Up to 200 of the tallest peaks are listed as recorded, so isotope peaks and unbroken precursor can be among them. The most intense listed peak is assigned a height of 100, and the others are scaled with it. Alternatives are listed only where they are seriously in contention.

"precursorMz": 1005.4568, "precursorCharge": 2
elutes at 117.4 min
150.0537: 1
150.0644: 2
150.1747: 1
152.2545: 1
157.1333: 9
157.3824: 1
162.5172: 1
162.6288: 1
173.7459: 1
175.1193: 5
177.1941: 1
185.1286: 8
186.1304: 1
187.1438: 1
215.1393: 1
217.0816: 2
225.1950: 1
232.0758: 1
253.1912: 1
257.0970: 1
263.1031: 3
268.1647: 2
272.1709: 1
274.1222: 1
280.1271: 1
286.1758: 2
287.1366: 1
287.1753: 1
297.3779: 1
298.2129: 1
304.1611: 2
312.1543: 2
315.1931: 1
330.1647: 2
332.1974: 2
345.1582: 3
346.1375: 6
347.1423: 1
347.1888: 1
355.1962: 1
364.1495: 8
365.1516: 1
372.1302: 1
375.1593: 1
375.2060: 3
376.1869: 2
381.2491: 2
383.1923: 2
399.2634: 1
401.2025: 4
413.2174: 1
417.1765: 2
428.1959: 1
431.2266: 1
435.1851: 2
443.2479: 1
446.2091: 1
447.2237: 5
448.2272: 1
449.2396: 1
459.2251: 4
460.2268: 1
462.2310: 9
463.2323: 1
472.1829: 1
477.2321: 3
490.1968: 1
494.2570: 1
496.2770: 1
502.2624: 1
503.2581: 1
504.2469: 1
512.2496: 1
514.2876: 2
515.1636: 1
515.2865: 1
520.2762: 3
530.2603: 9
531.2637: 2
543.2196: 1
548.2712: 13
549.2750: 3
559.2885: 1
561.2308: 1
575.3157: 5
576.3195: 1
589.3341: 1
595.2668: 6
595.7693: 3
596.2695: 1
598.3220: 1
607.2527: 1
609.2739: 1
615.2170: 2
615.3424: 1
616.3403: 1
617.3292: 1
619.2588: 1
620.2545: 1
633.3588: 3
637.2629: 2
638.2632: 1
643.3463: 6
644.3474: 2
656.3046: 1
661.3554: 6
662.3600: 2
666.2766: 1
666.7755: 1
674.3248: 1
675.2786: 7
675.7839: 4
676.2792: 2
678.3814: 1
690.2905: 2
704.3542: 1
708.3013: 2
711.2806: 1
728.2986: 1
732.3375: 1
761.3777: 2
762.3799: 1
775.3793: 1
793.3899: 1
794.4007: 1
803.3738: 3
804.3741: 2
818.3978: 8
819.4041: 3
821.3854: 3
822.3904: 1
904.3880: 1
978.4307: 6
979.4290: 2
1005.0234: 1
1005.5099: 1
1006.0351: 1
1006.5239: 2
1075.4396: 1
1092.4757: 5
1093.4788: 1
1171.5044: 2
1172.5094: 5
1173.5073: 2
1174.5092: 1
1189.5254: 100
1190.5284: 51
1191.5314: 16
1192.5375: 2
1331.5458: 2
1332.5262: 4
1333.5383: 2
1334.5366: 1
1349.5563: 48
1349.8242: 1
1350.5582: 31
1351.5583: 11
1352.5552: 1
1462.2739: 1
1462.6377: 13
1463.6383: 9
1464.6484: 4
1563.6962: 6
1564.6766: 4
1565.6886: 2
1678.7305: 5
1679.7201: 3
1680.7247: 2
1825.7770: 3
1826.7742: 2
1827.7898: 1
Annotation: 1189.53 = y_11 | 1190.53 = y_11 isotope | 1349.56 = y_12 | 1350.56 = y_12 isotope | 1191.53 = y_11 2nd isotope | 548.27 = b_5 | 1462.64 = y_13 | 1351.56 = y_12 2nd isotope | 157.13 = a_2 | 1463.64 = y_13 isotope | 462.23 = y_4 | 530.26 = b_5-H2O | 185.13 = b_2 | 818.40 = y_8 | 364.15 = int. FDT | 675.28 = y_12++ | 661.36 = b_6 | 1563.70 = y_14 | 346.14 = int. FDT-H2O | 978.43 = y_9 | 643.35 = b_6-H2O | 595.27 = y_11++ | 175.12 = y_1 | 1678.73 = y_15 | 1092.48 = y_10 | 1172.51 = y_11-NH3 | 575.32 = y_5 | 447.22 = b_4 | 675.78 = y_12++ isotope | 1332.53 = y_12-NH3 | 1464.65 = y_13 2nd isotope | 401.20 = int. EISA | 819.40 = y_8 isotope | 549.28 = b_5 isotope | 803.37 = b_7-H2O | 595.77 = y_11++ isotope | 1679.72 = y_15 isotope | 263.10 = int. FD | 520.28 = a_5 | 633.36 = a_6 | 821.39 = b_7 | 1825.78 = y_16 | 477.23 = int. IFDT | 376.19 = int. IFD | 761.38 = y_7 | 531.26 = b_5-H2O isotope | 1826.77 = y_16 isotope | 217.08 = int. DT | 615.22 = int. PNC[Carbamidomethyl]GGE | 1333.54 = y_12-NH3 isotope | 662.36 = b_6 isotope | 1192.54 = y_11 3rd isotope | 1331.55 = y_12-H2O | 304.16 = y_2 | 1173.51 = y_11-NH3 isotope | 979.43 = y_9 isotope | 312.15 = int. DTL-H2O | 644.35 = b_6-H2O isotope | 676.28 = y_12++ 2nd isotope | 1680.72 = y_15 2nd isotope | 1171.50 = y_11-H2O | 330.16 = int. DTL | 804.37 = b_7-H2O isotope | 332.20 = b_3 | 1093.48 = y_10 isotope | 1352.56 = y_12 3rd isotope | 704.35 = y_6 | 1334.54 = y_12-NH3 2nd isotope | 666.78 = y_12-NH3++ | 490.20 = int. DTLC[Carbamidomethyl] | 463.23 = y_4 isotope | 576.32 = y_5 isotope | 793.39 = a_7 | 274.12 = int. LC[Carbamidomethyl] | 1827.79 = y_16 2nd isotope | 215.14 = int. TL | 187.14 = int. TL-CO | 347.14 = int. FDT-H2O isotope | 448.23 = b_4 isotope | 1075.44 = y_10-NH3 | 822.39 = b_7 isotope | 666.28 = y_12-H2O++ | 1174.51 = y_11-NH3 2nd isotope | 904.39 = y_16-H2O++ | 365.15 = int. FDT isotope | 762.38 = y_7 isotope | 596.27 = y_11++ 2nd isotope | 186.13 = b_2 isotope | 287.14 = y_2-NH3
Sequence: AIFDTLC[Carbamidomethyl]PNC[Carbamidomethyl]GGEISAER, probability 99%
Mods: carbamidomethylation on C7 and carbamidomethylation on C10
Precursor error: +0.4 ppm
Matched intensity: 85%
Protein's organism: Aquifex aeolicus
Order taken from the database: A1-I2, S15-A16

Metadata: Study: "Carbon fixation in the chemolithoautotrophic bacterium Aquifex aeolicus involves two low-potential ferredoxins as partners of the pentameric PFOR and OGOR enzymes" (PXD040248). The specimen is from Aquifex aeolicus. Experimental condition: strain: VF5; material: cells; medium: SME mineral medium with H2/CO2 and thiosulfate; time: late exponential phase; extract: soluble fraction. Digested with trypsin. Mass spectrometer Q Exactive, fragmentation HCD.